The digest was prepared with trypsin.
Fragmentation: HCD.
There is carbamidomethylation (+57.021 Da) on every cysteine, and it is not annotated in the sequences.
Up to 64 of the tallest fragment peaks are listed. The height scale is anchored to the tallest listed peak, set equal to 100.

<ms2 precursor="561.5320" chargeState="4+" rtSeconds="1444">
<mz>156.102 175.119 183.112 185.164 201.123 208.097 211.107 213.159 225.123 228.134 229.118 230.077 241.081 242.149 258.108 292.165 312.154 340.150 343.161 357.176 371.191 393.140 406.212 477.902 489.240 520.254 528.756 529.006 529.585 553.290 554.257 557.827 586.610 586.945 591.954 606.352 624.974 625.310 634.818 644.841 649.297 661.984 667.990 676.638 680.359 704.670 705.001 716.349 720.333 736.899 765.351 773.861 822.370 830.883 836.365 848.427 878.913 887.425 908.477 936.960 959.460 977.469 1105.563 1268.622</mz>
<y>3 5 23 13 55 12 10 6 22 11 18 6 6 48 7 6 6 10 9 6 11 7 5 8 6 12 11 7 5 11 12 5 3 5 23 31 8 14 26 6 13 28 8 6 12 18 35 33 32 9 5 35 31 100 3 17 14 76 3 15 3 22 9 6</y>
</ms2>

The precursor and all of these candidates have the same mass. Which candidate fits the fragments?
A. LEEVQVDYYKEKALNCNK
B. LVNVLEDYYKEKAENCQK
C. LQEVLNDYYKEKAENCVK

Option C, LQEVLNDYYKEKAENCVK.

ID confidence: very high, 99%
Annotation:
* 185.164 = internal-VL-CO
* 201.123 = internal-EV-CO
* 211.107 = internal-EV-H2O
* 213.159 = internal-VL
* 225.123 = b2-NH3
* 228.134 = internal-LN
* 229.118 = internal-EV
* 230.077 = internal-ND
* 242.149 = b2
* 258.108 = internal-QE
* 292.165 = internal-YK
* 343.161 = internal-LND
* 357.176 = internal-QEV
* 371.191 = b3
* 393.140 = internal-NDY
* 406.212 = y3
* 477.902 = y11³⁺
* 489.240 = y8²⁺
* 520.254 = y4
* 553.290 = y9²⁺
* 554.257 = y13³⁺
* 591.954 = y14³⁺
* 624.974 = y15³⁺
* 625.310 = b10-NH3²⁺
* 634.818 = y10²⁺
* 649.297 = y5
* 667.990 = y16³⁺
* 680.359 = b6-NH3
* 716.349 = y11²⁺
* 720.333 = y6
* 765.351 = y12-NH3²⁺
* 773.861 = y12²⁺
* 822.370 = y13-NH3²⁺
* 830.883 = y13²⁺
* 848.427 = y7
* 878.913 = y14-NH3²⁺
* 887.425 = y14²⁺
* 936.960 = y15²⁺
* 959.460 = y8-H2O
* 977.469 = y8
* 1105.563 = y9
* 1268.622 = y10